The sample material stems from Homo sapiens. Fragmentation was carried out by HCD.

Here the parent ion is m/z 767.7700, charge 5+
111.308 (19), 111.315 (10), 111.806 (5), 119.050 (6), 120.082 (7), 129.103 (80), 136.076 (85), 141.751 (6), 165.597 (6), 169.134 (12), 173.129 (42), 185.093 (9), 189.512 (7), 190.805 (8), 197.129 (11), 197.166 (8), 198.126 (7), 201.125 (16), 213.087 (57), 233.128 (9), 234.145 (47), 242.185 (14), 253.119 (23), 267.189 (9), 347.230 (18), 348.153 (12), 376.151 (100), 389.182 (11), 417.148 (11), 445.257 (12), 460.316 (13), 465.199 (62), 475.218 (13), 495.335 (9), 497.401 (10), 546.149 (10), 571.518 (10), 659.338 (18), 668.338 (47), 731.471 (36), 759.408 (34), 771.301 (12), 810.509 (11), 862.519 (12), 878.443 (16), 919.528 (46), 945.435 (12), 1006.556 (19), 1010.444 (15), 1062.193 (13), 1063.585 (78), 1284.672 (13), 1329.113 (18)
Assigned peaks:
234.145,y2
347.230,y3
460.316,y4
731.471,y7
862.519,y8
919.528,y9
1006.556,y10
1063.585,y11
668.338,y15 2+
129.103,y1-H2O
659.338,y15-H2O 2+
759.408,y17-H2O 2+
878.443,y19-H2O 2+
120.082,imm. F
Ranking: {"VRKEC[+57.0215]EHC[+57.0215]DC[+57.0215]LQ[+0.9840]GFQLTHSLGGGTGSGMGTLLISK": "35%", "VRKEC[+57.0215]EHC[+57.0215]DC[+57.0215]LQGFQLTHSLGGGTGSGMGTLLISK via the M+1 peak": "30%", "VRKEC[+57.0215]EHC[+57.0215]DC[+57.0215]LQGFQ[+0.9840]LTHSLGGGTGSGMGTLLISK": "25%"}
Taxon: Homo sapiens